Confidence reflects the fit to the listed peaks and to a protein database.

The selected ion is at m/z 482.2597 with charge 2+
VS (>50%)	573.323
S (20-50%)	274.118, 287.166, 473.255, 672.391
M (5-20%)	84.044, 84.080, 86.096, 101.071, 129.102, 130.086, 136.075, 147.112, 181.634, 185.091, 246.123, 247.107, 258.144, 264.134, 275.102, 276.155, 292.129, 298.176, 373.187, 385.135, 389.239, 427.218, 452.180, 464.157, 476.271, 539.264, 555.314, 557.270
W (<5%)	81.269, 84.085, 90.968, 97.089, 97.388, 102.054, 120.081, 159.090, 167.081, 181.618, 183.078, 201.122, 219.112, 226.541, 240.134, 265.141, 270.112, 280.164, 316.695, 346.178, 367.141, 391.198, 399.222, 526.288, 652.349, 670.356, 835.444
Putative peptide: QYVPSLEK (secure, 99%)
Modified residues: none | Chemical formula: C44H70N10O14 | Error: -2.5 ppm | Backbone bonds with an ion: 6 of 7 | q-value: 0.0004 | Specificity: one end was not made by the enzyme | Stretches of unproven order: Q1-Y2
Explained peaks:
- y5, 573.323
- precursor-H2O++, 473.255
- y5++, 287.166
- b2-H2O, 274.118
- y6, 672.391
- b3-H2O, 373.187
- a2, 264.134
- internal PSLE, 427.218
- y4, 476.271
- y1-H2O, 129.102
- y1, 147.112
- y2, 276.155
- imm(L/I), 86.096
- imm(K-NH3), 84.080
- y1-NH3, 130.086
- y2-H2O, 258.144
- y5-H2O, 555.314
- y3, 389.239
- b2, 292.129
- imm(E-H2O), 84.044
- internal PSL, 298.176
- a1, 101.071
- b5-H2O, 557.270
- imm(Y), 136.075
- internal PS, 185.091
- b2-NH3, 275.102
- b3, 391.198
- internal PS-H2O, 167.081
- internal PSL-H2O, 280.164
- b6-H2O, 670.356
- internal SL, 201.122
- imm(E), 102.054

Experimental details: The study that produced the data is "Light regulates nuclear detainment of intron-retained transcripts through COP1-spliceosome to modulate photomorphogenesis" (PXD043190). The sample originates from Arabidopsis thaliana. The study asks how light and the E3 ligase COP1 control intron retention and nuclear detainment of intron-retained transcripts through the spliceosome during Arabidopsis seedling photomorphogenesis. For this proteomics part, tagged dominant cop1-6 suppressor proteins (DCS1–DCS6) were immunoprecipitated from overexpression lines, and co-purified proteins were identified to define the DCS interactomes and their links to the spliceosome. Sample conditions: genotype: DCS2 overexpression (YFP tag); treatment: immunoprecipitation bait DCS2 (YFP tag). For digestion, trypsin was used. The instrument was Orbitrap Fusion, and the fragmentation method was HCD.